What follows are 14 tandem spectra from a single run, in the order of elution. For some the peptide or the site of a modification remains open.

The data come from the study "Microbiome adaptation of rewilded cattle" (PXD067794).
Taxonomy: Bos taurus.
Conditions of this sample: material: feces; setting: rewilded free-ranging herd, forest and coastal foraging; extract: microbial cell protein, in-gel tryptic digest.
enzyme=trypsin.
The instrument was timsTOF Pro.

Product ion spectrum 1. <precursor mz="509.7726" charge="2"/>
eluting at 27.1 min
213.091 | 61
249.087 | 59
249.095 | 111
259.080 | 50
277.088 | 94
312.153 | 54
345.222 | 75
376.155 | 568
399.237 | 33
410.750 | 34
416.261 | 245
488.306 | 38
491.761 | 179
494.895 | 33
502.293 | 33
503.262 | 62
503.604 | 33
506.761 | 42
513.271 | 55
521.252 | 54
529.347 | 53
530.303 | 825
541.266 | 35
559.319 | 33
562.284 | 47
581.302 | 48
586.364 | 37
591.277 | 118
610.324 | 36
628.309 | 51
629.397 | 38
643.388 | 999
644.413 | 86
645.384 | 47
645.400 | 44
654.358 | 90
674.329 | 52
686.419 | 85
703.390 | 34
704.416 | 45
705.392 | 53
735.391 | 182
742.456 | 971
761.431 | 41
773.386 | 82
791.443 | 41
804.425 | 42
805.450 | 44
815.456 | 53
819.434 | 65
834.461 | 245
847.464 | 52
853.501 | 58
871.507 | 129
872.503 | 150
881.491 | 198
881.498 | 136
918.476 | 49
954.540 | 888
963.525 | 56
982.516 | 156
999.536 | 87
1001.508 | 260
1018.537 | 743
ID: M(+15.99)EVLQGLGR
Reliability: low, 40%
Not ruled out: M(+15.99)EVQLGLGR - very low, 35%
These differ by one swap of neighbours.
Peak identities (first sequence): 249.087 a2+, 277.088 b2+, 312.153 b3-CH4SO+, 345.222 y3+, 376.155 b3+, 513.271 y5-NH3+, 530.303 y5+, 610.324 b6-CH4SO+, 643.388 y6+, 674.329 b6+, 742.456 y7+, 853.501 y8-H2O+, 871.507 y8+, 1018.537 p+

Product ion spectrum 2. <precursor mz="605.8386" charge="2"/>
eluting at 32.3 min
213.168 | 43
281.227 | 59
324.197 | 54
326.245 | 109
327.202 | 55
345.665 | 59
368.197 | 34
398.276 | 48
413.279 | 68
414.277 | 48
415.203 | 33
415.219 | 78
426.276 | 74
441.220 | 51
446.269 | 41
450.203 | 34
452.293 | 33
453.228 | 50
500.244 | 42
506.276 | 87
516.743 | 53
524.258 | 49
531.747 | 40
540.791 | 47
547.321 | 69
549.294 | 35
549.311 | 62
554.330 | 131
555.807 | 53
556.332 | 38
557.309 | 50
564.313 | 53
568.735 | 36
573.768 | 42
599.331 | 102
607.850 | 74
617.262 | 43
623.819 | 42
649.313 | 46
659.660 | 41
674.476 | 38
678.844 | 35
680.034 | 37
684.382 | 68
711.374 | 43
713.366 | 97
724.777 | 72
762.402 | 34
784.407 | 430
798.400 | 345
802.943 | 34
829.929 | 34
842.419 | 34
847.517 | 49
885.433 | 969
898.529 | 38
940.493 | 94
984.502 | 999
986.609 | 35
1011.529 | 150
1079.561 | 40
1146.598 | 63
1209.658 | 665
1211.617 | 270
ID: ILVSDTRNHR
Reliability: high, 90%
Not ruled out: none
Precursor mass error: +4.0 ppm
Protein: E3 ubiquitin-protein ligase TRIM71 (TRIM71, E1BJS7)
Stretches of unproven order: D5-R10
Peak identities: 326.245 b3+, 413.279 b4+, 415.219 internal LVSD, 549.294 y9++, 564.313 y4-H2O+, 798.400 y6+, 885.433 y7+, 984.502 y8+

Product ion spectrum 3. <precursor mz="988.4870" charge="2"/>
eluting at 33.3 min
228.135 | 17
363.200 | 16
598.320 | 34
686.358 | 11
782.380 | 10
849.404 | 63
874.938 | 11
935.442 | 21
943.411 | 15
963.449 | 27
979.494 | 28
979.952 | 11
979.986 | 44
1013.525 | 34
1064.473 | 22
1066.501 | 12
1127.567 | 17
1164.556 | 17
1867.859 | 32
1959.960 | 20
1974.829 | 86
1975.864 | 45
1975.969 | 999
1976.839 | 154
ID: NLEQLGGTVTNPGSSGTTSR
Reliability: high, 90%
Not ruled out: none
Precursor mass error: -0.6 ppm
Protein: Syntaxin-binding protein 1 (STXBP2, F1MHC2)
Stretches of unproven order: N1-L2, E3-L5, G6-T10, P12-T17, T18-R20
Peak identities: 228.135 b2+, 363.200 y3+, 598.320 b5+, 849.404 y9+, 963.449 y10+, 979.494 p-H2O++, 979.986 p-NH3++, 1013.525 b10+, 1127.567 b11+, 1975.969 p+

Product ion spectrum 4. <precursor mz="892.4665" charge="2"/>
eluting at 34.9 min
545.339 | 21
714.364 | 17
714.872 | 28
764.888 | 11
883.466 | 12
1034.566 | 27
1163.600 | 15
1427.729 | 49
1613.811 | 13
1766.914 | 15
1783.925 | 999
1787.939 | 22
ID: LGSVYTEGGFVEGVNKK
Reliability: high, 90%
Not ruled out: none
Precursor mass error: +1.8 ppm
Protein: Bile salt-activated lipase (CEL, P30122)
Stretches of unproven order: L1-G2, S3-V4, Y5-T6, G8-E12, G13-K17
Peak identities: 545.339 y5+, 714.364 y13++, 714.872 y13++ isotope, 883.466 p-H2O++, 1034.566 y10+, 1163.600 y11+, 1427.729 y13+, 1613.811 y15+, 1783.925 p+

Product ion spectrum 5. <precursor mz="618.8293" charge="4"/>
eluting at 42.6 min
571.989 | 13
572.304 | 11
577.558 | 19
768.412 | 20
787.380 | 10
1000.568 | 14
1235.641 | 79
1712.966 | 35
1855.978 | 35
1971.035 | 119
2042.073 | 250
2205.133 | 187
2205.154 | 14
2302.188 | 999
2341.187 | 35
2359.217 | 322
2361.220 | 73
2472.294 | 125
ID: LGPYAEELRTQVDTQAQQLRR
Reliability: high, 90%
Not ruled out: none
Precursor mass error: +0.0 ppm
Protein: Apolipoprotein A-IV (APOA4, Q32PJ2)
Stretches of unproven order: L8-D13, T14-R21
Peak identities: 1000.568 y8+, 1712.966 y14+, 1971.035 y16+, 2042.073 y17+, 2205.133 y18+, 2302.188 y19+, 2341.187 y20-H2O+, 2359.217 y20+, 2472.294 p+

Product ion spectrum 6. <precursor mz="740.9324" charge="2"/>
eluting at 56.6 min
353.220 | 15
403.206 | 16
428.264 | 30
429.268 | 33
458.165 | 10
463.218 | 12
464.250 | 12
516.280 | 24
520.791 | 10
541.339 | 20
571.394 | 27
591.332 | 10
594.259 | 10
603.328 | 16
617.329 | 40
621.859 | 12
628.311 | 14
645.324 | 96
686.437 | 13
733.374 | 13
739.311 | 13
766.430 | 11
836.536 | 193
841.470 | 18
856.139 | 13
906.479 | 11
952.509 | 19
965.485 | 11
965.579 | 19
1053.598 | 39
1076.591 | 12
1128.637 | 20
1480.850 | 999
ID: (-17.03)-QKLYEPVVIPVGR
Reliability: high, 90%
Not ruled out: none
Precursor mass error: +3.6 ppm
Protein: Neutrophil cytosol factor 2 (NCF2, O77775)
Stretches of unproven order: Q1-L3, P6-V8, P10-R13
Peak identities: 353.220 b3+, 428.264 y4+, 516.280 b4+, 541.339 y5+, 617.329 a5+, 645.324 b5+, 836.536 y8+, 965.579 y9+, 1053.598 b9+, 1128.637 y10+, 1480.850 p+

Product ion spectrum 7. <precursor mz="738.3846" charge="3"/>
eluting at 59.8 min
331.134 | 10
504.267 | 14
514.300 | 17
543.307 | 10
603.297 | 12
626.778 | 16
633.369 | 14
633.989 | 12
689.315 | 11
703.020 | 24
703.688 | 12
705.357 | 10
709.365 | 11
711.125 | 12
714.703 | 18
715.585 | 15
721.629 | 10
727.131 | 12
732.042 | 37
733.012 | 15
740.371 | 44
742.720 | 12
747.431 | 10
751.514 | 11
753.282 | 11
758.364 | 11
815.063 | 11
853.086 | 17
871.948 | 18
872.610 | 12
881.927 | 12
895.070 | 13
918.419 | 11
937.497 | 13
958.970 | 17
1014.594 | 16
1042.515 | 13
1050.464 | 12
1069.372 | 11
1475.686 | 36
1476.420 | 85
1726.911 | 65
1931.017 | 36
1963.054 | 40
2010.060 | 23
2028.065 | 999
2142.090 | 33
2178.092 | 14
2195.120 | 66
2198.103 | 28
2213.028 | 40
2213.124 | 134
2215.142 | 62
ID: ANPGFSM(+15.99)LDFLSERPFLKK
Reliability: high, 90%
Not ruled out: none
Precursor mass error: -1.4 ppm
Protein: Adipocyte plasma membrane-associated protein (APMAP, Q3T0E5)
Stretches of unproven order: S6-K19
Peak identities: 714.703 y18+++, 937.497 y15++, 1726.911 y14+, 1931.017 y16+, 2010.060 y17-H2O+, 2028.065 y17+, 2142.090 y18+

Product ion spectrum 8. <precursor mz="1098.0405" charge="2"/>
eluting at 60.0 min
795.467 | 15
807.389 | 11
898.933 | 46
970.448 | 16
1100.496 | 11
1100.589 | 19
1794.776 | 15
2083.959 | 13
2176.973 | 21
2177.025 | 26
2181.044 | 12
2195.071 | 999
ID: LSSLPTTLDPAEYDISSETR
Reliability: low, 60%
Not ruled out: none
Peak identities: 795.467 b8-H2O+, 807.389 y7+, 970.448 y8+, 2195.071 p+

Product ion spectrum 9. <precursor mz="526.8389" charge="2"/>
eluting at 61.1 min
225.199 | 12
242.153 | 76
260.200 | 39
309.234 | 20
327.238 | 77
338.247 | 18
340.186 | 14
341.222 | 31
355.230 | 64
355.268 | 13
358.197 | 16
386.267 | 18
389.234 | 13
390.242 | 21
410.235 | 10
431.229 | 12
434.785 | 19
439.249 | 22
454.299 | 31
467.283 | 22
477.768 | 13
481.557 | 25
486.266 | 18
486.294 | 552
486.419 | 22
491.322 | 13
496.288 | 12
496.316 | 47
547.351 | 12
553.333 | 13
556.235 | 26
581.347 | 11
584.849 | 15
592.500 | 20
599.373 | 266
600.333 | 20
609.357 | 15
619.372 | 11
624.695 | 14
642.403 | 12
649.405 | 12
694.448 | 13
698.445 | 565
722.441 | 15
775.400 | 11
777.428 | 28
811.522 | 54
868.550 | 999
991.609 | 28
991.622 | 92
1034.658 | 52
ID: LAGIPVLLEK
Reliability: high, 85%
Not ruled out: none
Precursor mass error: -0.8 ppm
Protein: Ankyrin repeat domain 13B (ANKRD13B, A0A3Q1NNA8)
Stretches of unproven order: L1-A2, P5-L7, L8-K10
Peak identities: 242.153 b3+, 327.238 a4+, 355.230 b4+, 389.234 y3+, 434.785 y8++, 698.445 y6+, 811.522 y7+, 868.550 y8+

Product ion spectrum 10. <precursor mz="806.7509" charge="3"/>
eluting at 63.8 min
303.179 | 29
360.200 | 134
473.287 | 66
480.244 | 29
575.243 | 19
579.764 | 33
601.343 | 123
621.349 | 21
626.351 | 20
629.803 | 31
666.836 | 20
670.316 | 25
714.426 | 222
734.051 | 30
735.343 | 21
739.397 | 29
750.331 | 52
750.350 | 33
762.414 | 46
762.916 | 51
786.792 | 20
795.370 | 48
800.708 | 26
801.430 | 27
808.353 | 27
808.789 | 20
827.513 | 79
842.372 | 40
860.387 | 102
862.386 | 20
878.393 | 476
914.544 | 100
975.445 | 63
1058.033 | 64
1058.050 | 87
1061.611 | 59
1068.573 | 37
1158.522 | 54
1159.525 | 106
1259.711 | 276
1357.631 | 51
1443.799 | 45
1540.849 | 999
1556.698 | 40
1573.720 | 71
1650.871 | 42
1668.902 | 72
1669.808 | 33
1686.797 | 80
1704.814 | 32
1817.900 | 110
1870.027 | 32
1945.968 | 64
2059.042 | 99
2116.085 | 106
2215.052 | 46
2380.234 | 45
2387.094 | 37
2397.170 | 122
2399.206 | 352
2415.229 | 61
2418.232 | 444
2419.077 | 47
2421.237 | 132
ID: TTTPM(+15.99)TTQPPSPTFSLLQIGQR
Reliability: very high, 99%
Not ruled out: none
Precursor mass error: +2.0 ppm
Protein: Calcium-activated chloride channel regulator 1 (CLCA1, F1MGZ5)
Stretches of unproven order: P4-T7, P10-S11, P12-T13, Q21-R22
Peak identities: 303.179 y2+, 360.200 y3+, 473.287 y4+, 480.244 internal PPSPT, 601.343 y5+, 621.349 y11-H2O++, 714.426 y6+, 750.331 b7+, 762.414 y14-NH3++, 762.916 y14-NH3++ isotope, 827.513 y7+, 860.387 b8-H2O+, 878.393 b8+, 914.544 y8+, 975.445 b9+, 1058.050 y19++, 1061.611 y9+, 1159.525 b11+, 1259.711 y11+, 1357.631 b13+, 1443.799 y13+, 1540.849 y14+, 1573.720 b15-H2O+, 1668.902 y15+, 1686.797 b16-H2O+, 1704.814 b16+, 1817.900 b17+, 1945.968 b18+, 2059.042 b19+, 2418.232 p+

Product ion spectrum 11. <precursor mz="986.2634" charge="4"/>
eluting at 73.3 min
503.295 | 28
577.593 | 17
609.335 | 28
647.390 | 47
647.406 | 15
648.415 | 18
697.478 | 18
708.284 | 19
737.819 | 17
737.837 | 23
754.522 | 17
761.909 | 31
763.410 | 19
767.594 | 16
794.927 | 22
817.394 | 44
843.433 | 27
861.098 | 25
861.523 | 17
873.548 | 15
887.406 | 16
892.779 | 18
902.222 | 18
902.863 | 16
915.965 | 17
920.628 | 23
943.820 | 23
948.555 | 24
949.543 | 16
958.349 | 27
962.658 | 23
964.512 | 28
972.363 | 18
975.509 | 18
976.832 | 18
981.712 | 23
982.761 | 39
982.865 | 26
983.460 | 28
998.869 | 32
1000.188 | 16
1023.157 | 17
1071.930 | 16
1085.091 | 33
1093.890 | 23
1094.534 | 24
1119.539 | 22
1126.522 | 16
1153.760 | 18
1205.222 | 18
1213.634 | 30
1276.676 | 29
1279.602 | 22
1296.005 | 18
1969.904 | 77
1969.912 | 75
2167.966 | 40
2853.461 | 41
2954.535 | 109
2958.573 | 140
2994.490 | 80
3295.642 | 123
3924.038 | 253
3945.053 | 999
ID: EGFGHLSPTGNTEFWLGNEKIHLISTQSTIPYVLR
Reliability: low, 60%
Not ruled out: none
Peak identities: 647.390 y5+, 737.837 b14++, 861.523 y7+, 948.555 y8+, 983.460 b10+, 2994.490 b27+, 3295.642 b30+

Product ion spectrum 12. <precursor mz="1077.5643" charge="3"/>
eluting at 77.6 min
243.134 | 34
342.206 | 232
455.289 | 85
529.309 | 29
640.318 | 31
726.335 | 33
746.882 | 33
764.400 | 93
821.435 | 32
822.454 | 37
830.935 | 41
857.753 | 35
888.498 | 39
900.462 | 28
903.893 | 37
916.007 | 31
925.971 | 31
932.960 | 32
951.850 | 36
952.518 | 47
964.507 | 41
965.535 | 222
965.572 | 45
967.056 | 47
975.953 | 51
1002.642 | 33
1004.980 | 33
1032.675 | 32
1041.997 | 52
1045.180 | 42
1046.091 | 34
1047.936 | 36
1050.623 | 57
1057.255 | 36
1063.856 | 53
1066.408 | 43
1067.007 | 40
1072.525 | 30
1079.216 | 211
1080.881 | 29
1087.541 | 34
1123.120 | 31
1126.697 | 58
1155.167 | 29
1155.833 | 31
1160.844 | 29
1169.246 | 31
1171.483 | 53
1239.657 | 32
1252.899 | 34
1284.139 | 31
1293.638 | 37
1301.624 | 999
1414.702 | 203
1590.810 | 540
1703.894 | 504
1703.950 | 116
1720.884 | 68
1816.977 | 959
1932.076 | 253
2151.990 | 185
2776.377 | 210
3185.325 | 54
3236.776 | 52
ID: VLELPYEGKDLSM(+15.99)VILLPDDIQDEATGLK
Reliability: low, 60%
Not ruled out: none
Peak identities: 243.134 internal LE, 342.206 b3+, 455.289 b4+, 764.400 y14++, 965.535 b17++, 1072.525 y10-NH3+, 1239.657 b11-H2O+, 1301.624 y12+, 1414.702 y13+, 1590.810 b14+, 1703.894 b15+, 1816.977 b16+, 2776.377 y25+

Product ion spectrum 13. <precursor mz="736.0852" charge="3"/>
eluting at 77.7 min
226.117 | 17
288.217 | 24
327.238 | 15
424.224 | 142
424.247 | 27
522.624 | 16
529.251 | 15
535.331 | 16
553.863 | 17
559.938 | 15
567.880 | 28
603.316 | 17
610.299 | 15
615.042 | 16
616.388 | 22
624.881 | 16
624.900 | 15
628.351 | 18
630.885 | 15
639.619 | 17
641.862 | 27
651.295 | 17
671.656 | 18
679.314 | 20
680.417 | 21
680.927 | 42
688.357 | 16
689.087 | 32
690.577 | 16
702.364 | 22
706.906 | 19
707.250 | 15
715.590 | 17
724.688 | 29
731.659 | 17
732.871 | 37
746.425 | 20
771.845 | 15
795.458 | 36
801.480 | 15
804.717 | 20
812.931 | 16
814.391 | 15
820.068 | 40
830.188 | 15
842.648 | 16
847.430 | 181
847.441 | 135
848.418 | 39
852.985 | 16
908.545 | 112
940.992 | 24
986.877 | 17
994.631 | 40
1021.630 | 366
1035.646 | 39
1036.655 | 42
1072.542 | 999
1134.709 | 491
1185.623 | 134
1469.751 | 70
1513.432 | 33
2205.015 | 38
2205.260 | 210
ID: KVVPELELLLPQPFADEIR
Reliability: high, 90%
Not ruled out: none
Precursor mass error: -3.2 ppm
Protein: N-acylethanolamine-hydrolyzing acid amidase (NAAA, A6QPL8)
Stretches of unproven order: K1-V3, P4-E7, P13-F14, A15-R19
Peak identities: 226.117 internal PQ, 327.238 b3+, 424.224 y7++, 535.331 b5-H2O+, 603.316 y5+, 616.388 b11++, 680.417 b12++, 795.458 b7+, 847.430 y7+, 908.545 b8+, 1021.630 b9+, 1072.542 y9+, 1134.709 b10+, 1185.623 y10+

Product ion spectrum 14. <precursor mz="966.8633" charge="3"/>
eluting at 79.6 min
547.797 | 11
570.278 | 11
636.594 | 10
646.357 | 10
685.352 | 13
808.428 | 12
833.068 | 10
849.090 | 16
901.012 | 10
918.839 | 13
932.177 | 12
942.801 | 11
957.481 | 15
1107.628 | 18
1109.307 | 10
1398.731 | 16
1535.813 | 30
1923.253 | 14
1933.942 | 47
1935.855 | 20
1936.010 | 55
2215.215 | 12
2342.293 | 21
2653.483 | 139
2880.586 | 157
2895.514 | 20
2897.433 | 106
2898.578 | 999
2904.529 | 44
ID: SGTPTLQDLFFTARPGELLAVVGPVGAGK
Reliability: low, 60%
Not ruled out: none
Peak identities: 685.352 b7+, 808.428 b15-NH3++, 957.481 b18-H2O++, 1107.628 y22++, 1535.813 b14+, 2215.215 b21+, 2342.293 y23+, 2653.483 y26+, 2898.578 p+